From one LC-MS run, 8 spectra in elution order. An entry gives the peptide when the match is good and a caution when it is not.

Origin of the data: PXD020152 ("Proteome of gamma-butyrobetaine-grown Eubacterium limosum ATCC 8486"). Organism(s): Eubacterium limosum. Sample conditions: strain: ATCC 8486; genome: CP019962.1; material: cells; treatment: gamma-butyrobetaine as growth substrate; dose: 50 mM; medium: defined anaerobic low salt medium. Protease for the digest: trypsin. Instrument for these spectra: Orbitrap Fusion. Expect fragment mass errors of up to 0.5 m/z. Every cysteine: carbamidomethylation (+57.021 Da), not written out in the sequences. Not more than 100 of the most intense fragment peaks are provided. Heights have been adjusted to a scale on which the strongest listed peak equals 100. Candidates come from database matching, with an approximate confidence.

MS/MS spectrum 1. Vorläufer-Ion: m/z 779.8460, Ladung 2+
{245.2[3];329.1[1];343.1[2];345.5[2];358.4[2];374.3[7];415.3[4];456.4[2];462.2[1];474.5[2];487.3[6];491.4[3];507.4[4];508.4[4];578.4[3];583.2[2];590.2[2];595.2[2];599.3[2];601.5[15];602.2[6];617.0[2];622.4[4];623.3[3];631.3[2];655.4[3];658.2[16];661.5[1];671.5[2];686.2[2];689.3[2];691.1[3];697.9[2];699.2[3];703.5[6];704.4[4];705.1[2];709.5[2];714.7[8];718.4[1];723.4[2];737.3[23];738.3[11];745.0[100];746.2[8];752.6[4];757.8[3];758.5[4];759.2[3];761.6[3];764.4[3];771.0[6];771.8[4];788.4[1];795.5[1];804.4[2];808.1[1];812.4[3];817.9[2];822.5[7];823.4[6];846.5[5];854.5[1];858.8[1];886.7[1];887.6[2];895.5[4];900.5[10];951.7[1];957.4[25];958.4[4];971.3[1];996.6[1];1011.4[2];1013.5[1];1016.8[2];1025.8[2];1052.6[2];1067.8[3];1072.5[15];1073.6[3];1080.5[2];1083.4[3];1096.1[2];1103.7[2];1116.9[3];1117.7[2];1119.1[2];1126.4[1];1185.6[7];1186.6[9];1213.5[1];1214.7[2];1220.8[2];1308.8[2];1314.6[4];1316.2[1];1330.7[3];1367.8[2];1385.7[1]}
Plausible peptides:
#1 MIELDGYN[Deamidated]DNFAR (0.65)
#2 MIELDGYNDN[Deamidated]FAR (0.30)
Matched peaks (top candidate): {"b2": 245.2, "b3": 374.3, "b4": 487.3, "y4": 507.4, "y5": 622.4, "a6": 631.3, "y11(2+)": 658.2, "y6": 737.3, "y6 iso1": 738.3, "precursor-H2O(2+)": 771.0, "b7-H2O": 804.4, "b7": 822.5, "y7": 900.5, "y8": 957.4, "y8 iso1": 958.4, "b9": 1052.6, "y9": 1072.5, "y9 iso1": 1073.6, "y10": 1185.6, "y11": 1314.6}

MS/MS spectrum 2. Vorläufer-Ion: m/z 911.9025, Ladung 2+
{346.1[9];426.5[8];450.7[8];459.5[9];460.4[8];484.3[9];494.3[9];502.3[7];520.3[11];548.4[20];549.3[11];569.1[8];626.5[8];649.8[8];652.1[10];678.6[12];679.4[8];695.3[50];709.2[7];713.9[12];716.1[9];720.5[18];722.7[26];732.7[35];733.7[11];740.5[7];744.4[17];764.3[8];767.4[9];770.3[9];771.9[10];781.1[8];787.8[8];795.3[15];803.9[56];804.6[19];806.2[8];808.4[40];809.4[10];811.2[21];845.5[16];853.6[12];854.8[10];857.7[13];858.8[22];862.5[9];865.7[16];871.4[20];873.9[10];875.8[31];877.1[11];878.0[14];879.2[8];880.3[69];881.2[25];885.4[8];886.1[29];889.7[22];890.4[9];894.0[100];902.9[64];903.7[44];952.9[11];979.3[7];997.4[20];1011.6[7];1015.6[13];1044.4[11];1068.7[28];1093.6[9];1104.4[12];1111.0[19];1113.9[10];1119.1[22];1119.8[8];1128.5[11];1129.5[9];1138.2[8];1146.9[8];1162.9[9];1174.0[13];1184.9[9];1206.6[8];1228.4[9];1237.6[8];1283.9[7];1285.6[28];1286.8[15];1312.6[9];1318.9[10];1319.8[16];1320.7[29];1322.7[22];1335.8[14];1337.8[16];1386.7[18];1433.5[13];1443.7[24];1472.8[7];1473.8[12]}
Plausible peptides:
#1 N[Deamidated]TYGTGCFLLM[Oxidation]NTGEK (0.95)
Matched peaks: {"b5-H2O": 520.3, "y5": 548.4, "y6": 695.3, "y14(2+)": 803.9, "y7": 808.4, "y7 iso1": 809.4, "b8-NH3": 885.4, "precursor-H2O(2+)": 902.9, "b9-H2O": 997.4, "b9": 1015.6, "y9": 1068.7, "b10": 1128.5, "b10 iso1": 1129.5, "y11": 1285.6, "y11 iso1": 1286.8, "y12": 1386.7, "y13": 1443.7, "b13-H2O": 1472.8}

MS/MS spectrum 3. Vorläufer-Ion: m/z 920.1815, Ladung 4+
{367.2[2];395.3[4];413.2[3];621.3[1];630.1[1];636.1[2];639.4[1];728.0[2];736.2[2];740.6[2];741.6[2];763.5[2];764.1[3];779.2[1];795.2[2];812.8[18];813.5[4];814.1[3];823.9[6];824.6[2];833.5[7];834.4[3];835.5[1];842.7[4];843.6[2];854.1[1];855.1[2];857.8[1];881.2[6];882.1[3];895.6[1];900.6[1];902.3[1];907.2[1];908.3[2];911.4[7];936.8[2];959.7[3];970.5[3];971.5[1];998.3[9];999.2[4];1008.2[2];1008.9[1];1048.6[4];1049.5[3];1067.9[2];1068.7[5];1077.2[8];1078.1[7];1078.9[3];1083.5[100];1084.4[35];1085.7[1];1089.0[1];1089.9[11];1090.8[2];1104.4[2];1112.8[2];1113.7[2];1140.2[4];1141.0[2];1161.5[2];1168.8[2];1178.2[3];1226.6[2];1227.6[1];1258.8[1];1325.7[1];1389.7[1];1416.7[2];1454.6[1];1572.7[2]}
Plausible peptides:
#1 ELGLPEITDEEVEAGTYAN[Deamidated]GSQDMPDRDVVADLK (0.60)
#2 ELGLPEITDEEVEAGTYANGSQ[Deamidated]DMPDRDVVADLK (0.05)
#3 another sequence or form (0.35)
Matched peaks (top candidate): {"b4-H2O": 395.3, "b4": 413.2, "y16(2+)": 881.2, "b18(2+)": 959.7, "y18(2+)": 998.3, "y19(2+)": 1048.6, "y20(2+)": 1077.2, "y30-H2O(3+) or y30-NH3(3+)": 1083.5}

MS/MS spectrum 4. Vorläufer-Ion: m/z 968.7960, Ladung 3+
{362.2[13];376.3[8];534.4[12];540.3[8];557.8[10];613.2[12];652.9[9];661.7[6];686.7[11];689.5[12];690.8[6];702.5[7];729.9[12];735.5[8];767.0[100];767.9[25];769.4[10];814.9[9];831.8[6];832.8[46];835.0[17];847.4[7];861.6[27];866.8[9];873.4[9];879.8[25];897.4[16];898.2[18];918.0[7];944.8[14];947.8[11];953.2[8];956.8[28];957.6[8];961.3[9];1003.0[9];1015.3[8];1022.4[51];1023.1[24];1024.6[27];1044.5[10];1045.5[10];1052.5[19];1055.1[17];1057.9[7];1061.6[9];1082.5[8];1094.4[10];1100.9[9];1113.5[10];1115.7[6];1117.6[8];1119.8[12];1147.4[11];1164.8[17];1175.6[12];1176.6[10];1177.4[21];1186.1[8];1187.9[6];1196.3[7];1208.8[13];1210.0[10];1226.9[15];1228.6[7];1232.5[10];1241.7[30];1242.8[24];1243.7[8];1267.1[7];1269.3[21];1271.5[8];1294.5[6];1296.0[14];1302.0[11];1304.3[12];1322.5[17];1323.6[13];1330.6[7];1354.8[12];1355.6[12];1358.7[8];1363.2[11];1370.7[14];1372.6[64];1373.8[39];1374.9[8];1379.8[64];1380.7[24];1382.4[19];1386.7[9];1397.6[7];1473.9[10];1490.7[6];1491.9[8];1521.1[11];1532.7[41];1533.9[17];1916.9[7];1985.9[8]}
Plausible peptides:
#1 LAALGQN[Deamidated]DTDLQMPIM[Oxidation]TNVGDEAWGVK (0.35)
#2 LAALGQNDTDLQ[Deamidated]MPIM[Oxidation]TNVGDEAWGVK (0.35)
#3 LAALGQ[Deamidated]NDTDLQMPIM[Oxidation]TNVGDEAWGVK (0.15)
#4 another sequence or form (0.15)
Matched peaks (top candidate): {"y12(2+)": 661.7, "b13(2+)": 686.7, "y6": 689.5, "b14(2+)": 735.5, "y14(2+)": 767.0, "y15(2+)": 832.8, "y8": 861.6, "y17(2+)": 953.2, "b19(2+)": 1022.4, "b11": 1113.5, "y11": 1175.6, "y11 iso1": 1176.6, "b23(2+)": 1208.8, "b12": 1241.7, "b12 iso1": 1242.8, "b24(2+)": 1302.0, "y12": 1322.5, "y12 iso1": 1323.6, "b26-H2O(2+)": 1370.7, "b13": 1372.6, "b26(2+)": 1379.8, "y14": 1532.7, "y14 iso1": 1533.9}

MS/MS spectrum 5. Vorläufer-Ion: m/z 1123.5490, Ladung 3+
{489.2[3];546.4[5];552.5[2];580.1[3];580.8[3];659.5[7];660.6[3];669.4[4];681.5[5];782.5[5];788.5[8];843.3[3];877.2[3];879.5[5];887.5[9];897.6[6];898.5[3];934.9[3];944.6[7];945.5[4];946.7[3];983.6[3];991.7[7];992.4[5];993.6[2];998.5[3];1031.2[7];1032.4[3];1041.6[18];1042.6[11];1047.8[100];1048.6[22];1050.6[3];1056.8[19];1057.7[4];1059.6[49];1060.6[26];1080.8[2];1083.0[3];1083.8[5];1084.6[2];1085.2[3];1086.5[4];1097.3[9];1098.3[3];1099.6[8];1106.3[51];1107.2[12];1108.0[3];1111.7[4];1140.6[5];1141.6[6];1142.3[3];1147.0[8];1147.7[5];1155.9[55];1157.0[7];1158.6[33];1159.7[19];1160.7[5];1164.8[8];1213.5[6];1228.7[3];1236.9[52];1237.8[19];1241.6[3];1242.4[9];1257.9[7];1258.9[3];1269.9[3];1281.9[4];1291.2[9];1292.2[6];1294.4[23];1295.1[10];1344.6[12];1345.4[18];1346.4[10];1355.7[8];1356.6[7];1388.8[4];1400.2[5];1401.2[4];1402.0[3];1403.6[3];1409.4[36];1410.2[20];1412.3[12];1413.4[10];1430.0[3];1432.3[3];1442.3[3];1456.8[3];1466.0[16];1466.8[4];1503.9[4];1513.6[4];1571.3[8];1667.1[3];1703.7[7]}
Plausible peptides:
#1 DLPLLETDPSQVHADAYDMVVN[Deamidated]GVELGGGSIR (0.98)
Matched peaks: {"y5": 489.2, "y6": 546.4, "b5": 552.5, "y7": 659.5, "y7 iso1": 660.6, "b6": 681.5, "b7": 782.5, "y8": 788.5, "b8-H2O": 879.5, "y9": 887.5, "y10": 944.6, "y10 iso1": 945.5, "y20(2+)": 1031.2, "y11-H2O or y30-H2O(3+)": 1041.6, "b19(2+)": 1056.8, "y11": 1059.6, "y11 iso1": 1060.6, "b20-H2O(2+)": 1097.3, "b20(2+)": 1106.3, "y12-H2O": 1140.6, "b21-NH3(2+) or b21-H2O(2+)": 1147.0, "b21(2+)": 1155.9, "y12": 1158.6, "y12 iso1": 1159.7, "y24(2+)": 1236.9, "b23(2+)": 1241.6, "b24(2+)": 1291.2, "y25(2+)": 1294.4, "y26(2+)": 1344.6, "b25(2+)": 1355.7, "y14": 1388.8, "y27(2+)": 1409.4, "b26(2+)": 1412.3, "y28(2+)": 1466.0}

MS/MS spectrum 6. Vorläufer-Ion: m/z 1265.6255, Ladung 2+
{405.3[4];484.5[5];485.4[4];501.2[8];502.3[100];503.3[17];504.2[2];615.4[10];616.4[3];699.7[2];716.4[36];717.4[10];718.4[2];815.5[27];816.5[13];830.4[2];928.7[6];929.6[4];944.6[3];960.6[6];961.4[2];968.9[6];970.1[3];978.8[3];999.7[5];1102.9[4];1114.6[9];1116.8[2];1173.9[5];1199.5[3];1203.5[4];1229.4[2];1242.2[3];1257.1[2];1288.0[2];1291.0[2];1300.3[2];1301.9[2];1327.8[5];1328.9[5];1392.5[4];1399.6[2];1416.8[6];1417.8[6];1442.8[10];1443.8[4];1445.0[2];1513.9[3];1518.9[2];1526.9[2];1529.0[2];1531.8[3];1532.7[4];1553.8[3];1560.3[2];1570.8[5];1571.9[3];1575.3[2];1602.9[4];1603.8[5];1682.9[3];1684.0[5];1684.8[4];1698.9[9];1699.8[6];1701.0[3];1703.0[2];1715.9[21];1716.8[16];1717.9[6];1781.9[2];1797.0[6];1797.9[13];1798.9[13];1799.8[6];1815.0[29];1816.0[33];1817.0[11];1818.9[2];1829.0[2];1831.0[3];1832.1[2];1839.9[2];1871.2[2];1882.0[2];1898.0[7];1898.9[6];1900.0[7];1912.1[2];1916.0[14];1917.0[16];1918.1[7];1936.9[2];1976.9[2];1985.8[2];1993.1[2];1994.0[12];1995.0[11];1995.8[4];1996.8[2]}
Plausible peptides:
#1 NAQIASDFLQDNVDALVTIPN[Deamidated]DR (0.95)
Matched peaks: {"y3": 405.3, "y4": 502.3, "y4 iso1": 503.3, "y5": 615.4, "y5 iso1": 616.4, "y6": 716.4, "y6 iso1": 717.4, "y7": 815.5, "y7 iso1": 816.5, "b8-NH3": 830.4, "y8": 928.7, "y8 iso1": 929.6, "b9": 960.6, "y9": 999.7, "y10": 1114.6, "b11": 1203.5, "y12": 1327.8, "b13": 1416.8, "b13 iso1": 1417.8, "y13": 1442.8, "y13 iso1": 1443.8, "b14-H2O": 1513.9, "b14": 1531.8, "y14-NH3": 1553.8, "y14": 1570.8, "y14 iso1": 1571.9, "b15": 1602.9, "y15": 1684.0, "y15 iso1": 1684.8, "b16-NH3": 1698.9, "b16-NH3 iso1": 1699.8, "b16": 1715.9, "b16 iso1": 1716.8, "b17-H2O": 1797.0, "b17-NH3": 1797.9, "b17-NH3 iso1": 1798.9, "b17": 1815.0, "b17 iso1": 1816.0, "y16": 1831.0, "y16 iso1": 1832.1, "b18-H2O": 1898.0, "b18": 1916.0, "b18 iso1": 1917.0}

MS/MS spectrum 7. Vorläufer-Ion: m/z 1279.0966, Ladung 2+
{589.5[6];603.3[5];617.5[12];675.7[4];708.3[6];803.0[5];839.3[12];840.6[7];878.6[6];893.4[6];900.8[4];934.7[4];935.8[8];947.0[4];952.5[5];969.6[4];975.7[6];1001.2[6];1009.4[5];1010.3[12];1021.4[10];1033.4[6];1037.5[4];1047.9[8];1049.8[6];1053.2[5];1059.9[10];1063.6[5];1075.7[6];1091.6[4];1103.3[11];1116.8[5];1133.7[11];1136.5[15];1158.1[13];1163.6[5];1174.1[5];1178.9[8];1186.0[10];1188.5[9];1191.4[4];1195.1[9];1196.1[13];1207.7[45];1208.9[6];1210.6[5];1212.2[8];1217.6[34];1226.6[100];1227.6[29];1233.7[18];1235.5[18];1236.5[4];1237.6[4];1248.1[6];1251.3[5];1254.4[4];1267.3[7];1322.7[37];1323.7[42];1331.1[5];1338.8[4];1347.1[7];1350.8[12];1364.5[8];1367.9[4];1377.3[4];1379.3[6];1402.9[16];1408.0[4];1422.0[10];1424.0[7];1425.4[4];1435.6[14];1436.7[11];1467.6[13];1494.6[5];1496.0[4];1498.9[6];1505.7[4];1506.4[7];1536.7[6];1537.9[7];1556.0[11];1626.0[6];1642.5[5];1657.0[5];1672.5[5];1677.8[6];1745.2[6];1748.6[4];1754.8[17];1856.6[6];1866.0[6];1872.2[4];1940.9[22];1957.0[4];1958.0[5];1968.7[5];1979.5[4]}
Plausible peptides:
#1 SGVM[Oxidation]LIGEMSDVN[Deamidated]GSFDVLIDDAR (0.80)
#2 another sequence or form (0.20)
Matched peaks: {"b6": 617.5, "b10": 1021.4, "y9": 1063.6, "y10-NH3": 1133.7, "b11": 1136.5, "y11": 1207.7, "b12-H2O": 1217.6, "y23-H2O(2+)": 1226.6, "b12": 1235.5, "b12 iso1": 1236.5, "y12": 1322.7, "b13": 1350.8, "y13": 1422.0, "b15": 1494.6, "y14": 1536.7, "y16": 1754.8, "y17-H2O": 1866.0, "y18": 1940.9}

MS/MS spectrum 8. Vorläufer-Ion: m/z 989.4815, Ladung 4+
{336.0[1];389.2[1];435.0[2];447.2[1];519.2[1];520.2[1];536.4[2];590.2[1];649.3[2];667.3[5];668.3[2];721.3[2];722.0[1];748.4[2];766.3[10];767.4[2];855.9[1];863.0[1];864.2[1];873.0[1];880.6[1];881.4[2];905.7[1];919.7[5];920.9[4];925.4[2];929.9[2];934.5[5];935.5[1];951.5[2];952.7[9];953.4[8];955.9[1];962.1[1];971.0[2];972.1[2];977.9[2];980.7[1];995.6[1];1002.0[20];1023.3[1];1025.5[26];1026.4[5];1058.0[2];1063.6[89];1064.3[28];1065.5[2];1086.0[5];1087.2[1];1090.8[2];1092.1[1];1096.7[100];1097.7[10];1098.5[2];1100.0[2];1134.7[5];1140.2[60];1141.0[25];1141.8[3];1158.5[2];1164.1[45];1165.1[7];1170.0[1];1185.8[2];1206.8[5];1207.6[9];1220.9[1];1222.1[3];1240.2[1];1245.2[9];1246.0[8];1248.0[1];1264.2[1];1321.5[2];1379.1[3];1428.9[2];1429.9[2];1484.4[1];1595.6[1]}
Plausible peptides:
#1 GYDEAMVNAFVDEAATVTLDNIGDKVDEPEAVADLKK with an M+2 precursor (0.95)
Matched peaks: {"b5": 536.4, "b6-H2O": 649.3, "b6": 667.3, "b6 iso1": 668.3, "b7-H2O": 748.4, "b7": 766.3, "b7 iso1": 767.4, "y26(3+)": 919.7, "b9": 951.5, "y27(3+) or y9-H2O": 952.7, "y9-NH3": 953.4, "y28(3+)": 1002.0, "y29(3+)": 1025.5, "y30(3+)": 1063.6, "y20(2+)": 1086.0, "y31(3+)": 1096.7, "y32(3+)": 1140.2, "y33(3+)": 1164.1, "y34(3+)": 1206.8, "y35(3+)": 1245.2, "y26(2+)": 1379.1}